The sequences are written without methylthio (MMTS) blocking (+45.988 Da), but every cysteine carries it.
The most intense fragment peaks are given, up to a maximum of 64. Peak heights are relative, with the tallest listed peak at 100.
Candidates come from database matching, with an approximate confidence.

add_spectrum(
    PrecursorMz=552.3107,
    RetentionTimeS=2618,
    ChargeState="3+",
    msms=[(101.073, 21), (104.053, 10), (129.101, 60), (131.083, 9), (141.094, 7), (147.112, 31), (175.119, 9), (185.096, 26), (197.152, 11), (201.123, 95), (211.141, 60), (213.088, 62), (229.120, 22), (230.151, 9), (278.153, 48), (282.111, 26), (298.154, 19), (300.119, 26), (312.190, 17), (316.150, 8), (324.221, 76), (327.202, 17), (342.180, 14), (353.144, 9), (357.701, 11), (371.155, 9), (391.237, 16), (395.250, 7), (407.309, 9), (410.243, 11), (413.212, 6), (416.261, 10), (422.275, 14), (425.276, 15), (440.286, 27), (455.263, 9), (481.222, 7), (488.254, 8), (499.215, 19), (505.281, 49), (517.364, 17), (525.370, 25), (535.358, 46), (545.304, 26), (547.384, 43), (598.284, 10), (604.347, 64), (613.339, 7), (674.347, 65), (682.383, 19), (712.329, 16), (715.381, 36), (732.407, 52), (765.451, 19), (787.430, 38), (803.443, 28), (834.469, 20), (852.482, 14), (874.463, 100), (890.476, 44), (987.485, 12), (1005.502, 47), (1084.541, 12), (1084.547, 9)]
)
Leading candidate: KTPLLPDSAQVNIMK
ID confidence: tentative, 50%
Lower-ranked matches: KTPILPDSAQVNIMK - tentative, 50%
Mass alone cannot separate the I and L versions.
Labelled peaks for the leading candidate: 104.05: imm. M | 129.10: y1-H2O | 147.11: y1 | 230.15: b2 | 278.15: y2 | 282.11: internal PDS-H2O | 300.12: internal PDS | 312.19: internal TPL | 327.20: b3 | 342.18: internal QVN | 371.16: internal PDSA | 391.24: y3 | 413.21: internal AQVN | 422.28: b4-H2O | 425.28: internal TPLL | 440.29: b4 | 455.26: internal QVNI | 488.25: y4-NH3 | 499.22: internal PDSAQ | 505.28: y4 | 535.36: b5-H2O | 598.28: internal PDSAQV | 604.35: y5 | 715.38: y6-NH3 | 732.41: y6 | 765.45: b7 | 803.44: y7 | 834.47: b8-H2O | 852.48: b8 | 890.48: y8 | 987.49: y9-H2O | 1005.50: y9 | 1084.55: y10-H2O

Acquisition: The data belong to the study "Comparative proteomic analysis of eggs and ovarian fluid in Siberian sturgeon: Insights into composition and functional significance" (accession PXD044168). The sample comes from Acipenser baerii. Egg proteins extracted in urea/CHAPS lysis buffer; FASP digestion with TCEP/MMTS and trypsin; Evosep One 88 min gradient on C18 AQ column; Orbitrap Exploris 480 data-dependent acquisition, top 40, HCD NCE 30%. Digestion of the proteins employed trypsin. The instrument was Orbitrap Exploris 480.